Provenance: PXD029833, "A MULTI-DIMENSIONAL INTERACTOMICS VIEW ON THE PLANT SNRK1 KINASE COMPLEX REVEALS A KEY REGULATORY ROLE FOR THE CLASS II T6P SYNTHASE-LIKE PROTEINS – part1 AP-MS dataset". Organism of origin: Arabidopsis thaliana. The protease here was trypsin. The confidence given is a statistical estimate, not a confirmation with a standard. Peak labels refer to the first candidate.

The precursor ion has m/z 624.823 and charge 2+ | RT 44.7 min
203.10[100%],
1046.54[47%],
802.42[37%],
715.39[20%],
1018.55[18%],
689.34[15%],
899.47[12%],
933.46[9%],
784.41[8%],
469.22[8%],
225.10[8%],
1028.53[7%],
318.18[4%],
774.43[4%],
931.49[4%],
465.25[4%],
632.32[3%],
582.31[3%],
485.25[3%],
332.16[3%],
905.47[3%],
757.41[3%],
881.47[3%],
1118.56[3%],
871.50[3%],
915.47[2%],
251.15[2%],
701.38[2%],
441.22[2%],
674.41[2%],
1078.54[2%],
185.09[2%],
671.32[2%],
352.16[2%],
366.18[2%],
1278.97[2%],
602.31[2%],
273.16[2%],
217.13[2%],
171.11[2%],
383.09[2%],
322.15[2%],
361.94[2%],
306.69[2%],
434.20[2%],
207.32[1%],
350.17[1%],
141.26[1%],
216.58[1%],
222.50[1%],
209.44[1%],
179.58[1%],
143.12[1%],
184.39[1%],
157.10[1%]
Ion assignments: {"y2 +PS": 203.10, "y3 +F": 350.17, "y6 +HSP": 671.32, "y7 +L": 784.41, "y9 +FF": 1078.54, "b2 +LG": 171.11, "b3 +F": 318.18, "b4 +F": 465.25, "b6 +LH": 715.39, "b7 +S": 802.42, "b8 +P": 899.47, "b9 +F": 1046.54, "y2-H2O": 185.09, "y3-H2O": 332.16, "b8-H2O": 881.47, "b9-H2O": 1028.53, "a2": 143.12, "a7": 774.43, "a9": 1018.55, "int HS": 225.10, "int LH": 251.15, "int HSP": 322.15, "int GFF": 352.16, "int HSPF": 469.22, "int FLHS": 485.25}
Possible peptides:
1. LGFFLHSPFPS (confidence 0.99)
Modified residues: none; Elemental formula: C63H85N13O14; Calculated monoisotopic mass: 1247.6339 Da; Cleavages seen: 8 of 10; Measured neutral mass: 1247.631 Da; Termini: one end was not made by the enzyme